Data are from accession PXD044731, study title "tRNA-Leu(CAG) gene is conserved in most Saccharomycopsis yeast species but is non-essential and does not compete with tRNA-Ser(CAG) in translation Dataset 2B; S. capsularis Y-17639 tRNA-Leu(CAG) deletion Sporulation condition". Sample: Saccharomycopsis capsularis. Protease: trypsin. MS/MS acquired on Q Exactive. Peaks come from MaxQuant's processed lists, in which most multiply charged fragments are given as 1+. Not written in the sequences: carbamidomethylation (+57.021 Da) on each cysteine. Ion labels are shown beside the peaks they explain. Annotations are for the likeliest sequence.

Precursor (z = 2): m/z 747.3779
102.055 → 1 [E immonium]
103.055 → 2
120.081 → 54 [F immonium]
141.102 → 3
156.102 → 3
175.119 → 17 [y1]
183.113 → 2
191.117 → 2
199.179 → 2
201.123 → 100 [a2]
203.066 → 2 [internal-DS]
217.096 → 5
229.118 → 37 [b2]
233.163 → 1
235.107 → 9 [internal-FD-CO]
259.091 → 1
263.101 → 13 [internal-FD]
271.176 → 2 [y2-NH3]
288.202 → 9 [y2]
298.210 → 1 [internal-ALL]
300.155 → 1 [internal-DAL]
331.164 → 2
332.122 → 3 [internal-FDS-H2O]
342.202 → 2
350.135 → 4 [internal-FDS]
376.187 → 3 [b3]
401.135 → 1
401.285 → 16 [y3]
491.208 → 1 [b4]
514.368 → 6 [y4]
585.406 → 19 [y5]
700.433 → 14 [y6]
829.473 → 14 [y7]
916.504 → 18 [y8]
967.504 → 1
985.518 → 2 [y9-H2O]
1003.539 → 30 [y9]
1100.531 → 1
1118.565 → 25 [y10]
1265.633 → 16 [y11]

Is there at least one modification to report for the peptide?
Negative.

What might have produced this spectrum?
DIFDSSEDALLLR (almost certain, 99%)

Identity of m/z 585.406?
The ion observed at m/z 585.406 is y5. It represents the last 5 residues (ALLLR), charge 1+.